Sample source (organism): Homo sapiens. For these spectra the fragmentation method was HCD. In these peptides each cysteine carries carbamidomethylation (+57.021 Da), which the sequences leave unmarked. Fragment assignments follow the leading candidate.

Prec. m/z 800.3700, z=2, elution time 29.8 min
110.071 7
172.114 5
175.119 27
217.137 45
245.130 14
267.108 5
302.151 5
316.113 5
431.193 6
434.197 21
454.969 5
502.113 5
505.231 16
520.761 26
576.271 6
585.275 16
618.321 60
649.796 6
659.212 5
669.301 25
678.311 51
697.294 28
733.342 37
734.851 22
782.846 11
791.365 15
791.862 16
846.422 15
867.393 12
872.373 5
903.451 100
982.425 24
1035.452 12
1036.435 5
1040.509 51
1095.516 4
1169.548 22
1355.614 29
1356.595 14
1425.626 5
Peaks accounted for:
110.07  immonium H
175.12  y1
217.14  a2
245.13  b2
267.11  internal EH
302.15  b3
316.11  internal GEE
431.19  b4
434.20  y4
505.23  y5
520.76  y10++
576.27  y11-H2O++
585.28  y11++
618.32  y6
649.80  y12++
669.30  y13-H2O++
678.31  y13++
697.29  b6
733.34  y7
734.85  y14++
791.37  p-H2O++
791.86  p-NH3++
846.42  y8
867.39  b8
903.45  y9
982.43  b9
1040.51  y10
1095.52  b10
1169.55  y11
1355.61  y13
1425.63  b14
Call: MIGEEHGIDLAGSDR [0.99]
Formula: C65H106N20O25S
Calculated monoisotopic mass: 1598.7359 Da
Share of listed intensity explained: 91%
Protein's organism: Homo sapiens
Residues whose order the peaks leave open: G12-D14